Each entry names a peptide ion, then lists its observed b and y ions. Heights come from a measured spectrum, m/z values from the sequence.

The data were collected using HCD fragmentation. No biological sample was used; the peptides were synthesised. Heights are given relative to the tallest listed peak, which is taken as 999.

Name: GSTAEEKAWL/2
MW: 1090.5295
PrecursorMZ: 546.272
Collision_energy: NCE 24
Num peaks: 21
132.102 749 y1
145.061 83 b2
246.108 48 b3
317.146 131 b4
318.181 250 y2
388.203 36 y6(2+)
389.218 36 y3
423.721 83 y7(2+)
446.188 48 b5
474.245 440 y8(2+)
480.725 166 b9(2+)
517.313 143 y4
517.761 24 y9(2+)
575.231 59 b6
646.356 416 y5
703.326 83 b7
774.363 559 b8
775.398 999 y6
846.436 559 y7
947.483 131 y8
960.442 606 b9

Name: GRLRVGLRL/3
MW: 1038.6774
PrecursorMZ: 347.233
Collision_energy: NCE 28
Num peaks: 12
132.102 222 y1
214.130 222 b2
242.161 333 b4(2+)
288.203 444 y2
327.214 111 b3
357.243 555 y6(2+)
376.748 222 b7(2+)
401.287 222 y3
413.785 777 y7(2+)
458.309 999 y4
483.315 222 b4
557.377 444 y5

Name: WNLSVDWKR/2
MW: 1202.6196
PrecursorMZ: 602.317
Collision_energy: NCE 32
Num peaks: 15
175.119 270 y1
301.130 769 b2
303.214 60 y2
395.714 60 y6(2+)
414.214 100 b3
452.256 120 y7(2+)
489.293 370 y3
501.246 20 b4
509.277 120 y8(2+)
515.261 10 b8(2+)
604.320 310 y4
703.389 310 y5
790.421 999 y6
903.505 849 y7
1017.548 400 y8

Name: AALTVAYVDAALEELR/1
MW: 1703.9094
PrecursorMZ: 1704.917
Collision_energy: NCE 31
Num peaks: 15
175.119 90 y1
288.203 220 y2
417.246 130 y3
456.282 20 b5
527.319 40 b6
546.288 30 y4
659.372 20 y5
690.382 20 b7
730.409 30 y6
789.451 20 b8
801.446 999 y7
904.477 20 b9
916.473 30 y8
975.515 30 b10
1046.552 30 b11

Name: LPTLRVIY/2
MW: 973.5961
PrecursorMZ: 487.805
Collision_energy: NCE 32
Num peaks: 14
182.081 260 y1
211.144 70 b2
291.192 20 b5(2+)
295.165 30 y2
312.192 20 b3
340.726 220 b6(2+)
431.263 779 y7(2+)
550.335 90 y4
581.377 40 b5
663.419 280 y5
680.445 250 b6
764.466 999 y6
793.529 40 b7
861.519 589 y7

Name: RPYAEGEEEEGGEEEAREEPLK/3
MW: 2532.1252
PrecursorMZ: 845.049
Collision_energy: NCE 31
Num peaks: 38
147.113 440 y1
254.161 120 b2
260.197 40 y2
357.250 400 y3
421.740 90 y7(2+)
466.709 60 b8(2+)
488.262 60 b4
531.230 80 b9(2+)
550.783 120 y9(2+)
595.752 60 b10(2+)
617.304 110 b5
624.262 40 b11(2+)
643.815 60 y11(2+)
672.326 300 y12(2+)
674.326 40 b6
717.294 60 b13(2+)
736.847 110 y13(2+)
801.368 100 y14(2+)
803.368 170 b7
842.473 60 y7
932.411 230 b8
958.921 50 y17(2+)
959.906 40 b17(2+)
971.516 50 y8
1024.427 220 b18(2+)
1058.961 40 y19(2+)
1061.453 190 b9
1088.949 999 b19(2+)
1100.558 140 y9
1140.493 60 y20(2+)
1189.019 130 y21(2+)
1190.496 160 b10
1194.017 490 b21(2+)
1229.601 40 y10
1247.517 50 b11
1343.644 130 y12
1433.582 70 b13
1472.686 40 y13